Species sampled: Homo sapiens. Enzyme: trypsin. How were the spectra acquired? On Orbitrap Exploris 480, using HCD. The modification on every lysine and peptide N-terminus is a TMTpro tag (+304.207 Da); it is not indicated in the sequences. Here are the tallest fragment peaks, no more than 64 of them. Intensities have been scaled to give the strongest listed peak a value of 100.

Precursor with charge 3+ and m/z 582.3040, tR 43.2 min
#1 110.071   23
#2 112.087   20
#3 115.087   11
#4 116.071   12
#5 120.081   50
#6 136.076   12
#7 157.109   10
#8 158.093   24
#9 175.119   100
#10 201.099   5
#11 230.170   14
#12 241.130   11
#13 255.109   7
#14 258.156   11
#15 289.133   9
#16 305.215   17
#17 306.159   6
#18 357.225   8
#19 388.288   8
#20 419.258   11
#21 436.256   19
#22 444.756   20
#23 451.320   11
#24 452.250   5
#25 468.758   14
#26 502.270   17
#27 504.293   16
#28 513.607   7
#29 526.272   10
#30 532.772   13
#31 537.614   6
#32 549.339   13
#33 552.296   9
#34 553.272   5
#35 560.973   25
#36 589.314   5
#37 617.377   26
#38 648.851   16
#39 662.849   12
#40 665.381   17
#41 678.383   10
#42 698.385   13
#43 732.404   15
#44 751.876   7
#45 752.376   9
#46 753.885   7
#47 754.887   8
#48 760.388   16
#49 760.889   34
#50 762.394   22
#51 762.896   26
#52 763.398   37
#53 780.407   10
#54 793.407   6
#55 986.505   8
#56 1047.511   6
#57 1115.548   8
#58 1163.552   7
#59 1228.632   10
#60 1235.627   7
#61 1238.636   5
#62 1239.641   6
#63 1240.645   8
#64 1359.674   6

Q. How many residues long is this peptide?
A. It has 11 residues.

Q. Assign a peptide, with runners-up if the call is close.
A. M[+15.9949]LEDRDLFVMR (probable)

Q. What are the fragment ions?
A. 112.09 imm. R-NH3, 120.08 imm. F, 157.11 y1-H2O, 158.09 y1-NH3, 175.12 y1, 289.13 y2-NH3, 305.22 tag ion, 306.16 y2, 452.25 b1, 468.76 y7++, 526.27 y8++, 552.30 y4, 560.97 precursor-CH4SO+++, 665.38 y5, 762.39 y6-H2O, 780.41 y6, 1163.55 y9-NH3